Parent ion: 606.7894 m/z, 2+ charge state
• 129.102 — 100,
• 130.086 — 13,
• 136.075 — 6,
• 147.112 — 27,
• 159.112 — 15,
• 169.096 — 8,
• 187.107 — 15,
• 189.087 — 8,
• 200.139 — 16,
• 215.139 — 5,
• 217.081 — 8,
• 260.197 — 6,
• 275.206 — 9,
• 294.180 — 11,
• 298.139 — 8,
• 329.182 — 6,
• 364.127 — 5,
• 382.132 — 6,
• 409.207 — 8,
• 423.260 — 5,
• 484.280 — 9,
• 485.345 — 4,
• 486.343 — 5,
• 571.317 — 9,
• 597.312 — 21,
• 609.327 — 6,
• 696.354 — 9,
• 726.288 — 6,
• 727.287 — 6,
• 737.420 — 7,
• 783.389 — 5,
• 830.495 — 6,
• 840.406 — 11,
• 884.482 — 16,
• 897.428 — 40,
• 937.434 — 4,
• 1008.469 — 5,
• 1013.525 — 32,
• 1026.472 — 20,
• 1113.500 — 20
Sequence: VSEGGSSSIDFK, 0.99
PTMs: none | Calculated monoisotopic mass: 1211.5670 Da | Error: -2.3 ppm | Matched intensity: 64% | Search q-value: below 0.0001 | Observed mass: 1211.564 Da
Fragment matches: y(1)-H2O at 129.10, y(1)-NH3 at 130.09, y(1) at 147.11, a(2) at 159.11, b(2)-H2O at 169.10, b(2) at 187.11, internal SE-CO at 189.09, internal SE at 217.08, y(2) at 294.18, b(3)-H2O at 298.14, y(3) at 409.21, y(5) at 609.33, y(6) at 696.35, y(7) at 783.39, y(8) at 840.41, y(9) at 897.43, y(10)-H2O at 1008.47, y(10) at 1026.47, y(11) at 1113.50
Likely also present: AKEFTNVYIK/2 at m/z 606.83, with b(2) at 200.14, y(2) at 260.20, b(3) at 329.18, y(3) at 423.26, y(6) at 737.42, y(7) at 884.48, y(8) at 1013.53

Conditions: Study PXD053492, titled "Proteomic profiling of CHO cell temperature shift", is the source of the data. The sample analysed here came from Cricetulus griseus. Conditions of this sample: strain: CHO-K1 (monoclonal antibody producing); material: cells; medium: SFM-II; treatment: temperature shift to 31 °C. Digest: trypsin. The instrument in this experiment was Orbitrap Eclipse; ions were fragmented by HCD.